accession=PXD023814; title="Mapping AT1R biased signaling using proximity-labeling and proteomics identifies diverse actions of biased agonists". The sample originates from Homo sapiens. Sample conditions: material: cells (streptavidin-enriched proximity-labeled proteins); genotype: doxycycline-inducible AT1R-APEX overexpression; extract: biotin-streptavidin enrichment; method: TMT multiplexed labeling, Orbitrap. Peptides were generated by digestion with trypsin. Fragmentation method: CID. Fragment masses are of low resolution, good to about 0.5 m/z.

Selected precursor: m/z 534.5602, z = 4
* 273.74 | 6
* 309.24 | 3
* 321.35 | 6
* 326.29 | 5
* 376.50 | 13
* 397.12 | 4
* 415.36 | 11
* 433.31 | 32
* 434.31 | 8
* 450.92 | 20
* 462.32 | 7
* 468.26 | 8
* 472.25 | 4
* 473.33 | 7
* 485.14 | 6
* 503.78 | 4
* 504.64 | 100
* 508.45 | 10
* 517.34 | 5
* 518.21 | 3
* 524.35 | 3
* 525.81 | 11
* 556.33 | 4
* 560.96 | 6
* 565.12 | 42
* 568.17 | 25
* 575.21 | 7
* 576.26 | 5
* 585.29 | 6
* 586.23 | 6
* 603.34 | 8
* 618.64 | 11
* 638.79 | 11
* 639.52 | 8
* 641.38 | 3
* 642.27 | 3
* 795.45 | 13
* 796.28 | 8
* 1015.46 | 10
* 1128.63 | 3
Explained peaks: {"y1": 376.50, "y2": 433.31, "y3^2": 273.74, "y4^2": 309.24, "y8^2": 504.64, "y9^2": 560.96, "y10^2": 618.64, "b3": 472.25, "b4": 585.29, "b7^2": 450.92, "b8": 1015.46, "b8^2": 508.45, "b9": 1128.63, "b9^2": 565.12, "y2-H2O or b6^2": 415.36, "b14^2 or y6-H2O": 795.45, "y2 13C": 434.31}
Interpretation: [TMT6plex]-GNAIDEADIPPPVAIGK[TMT6plex]
Probability correct: 0.99
Mods: a TMT 6/10/11-plex tag on the N-terminus and a TMT 6/10/11-plex tag on K17
Formula: C90[13C]8H161N21[15N]2O29
Calculated mass: 2134.2040 Da
Matched intensity: 65%
Order taken from the database: G1-A3, D5-A7, P10-V13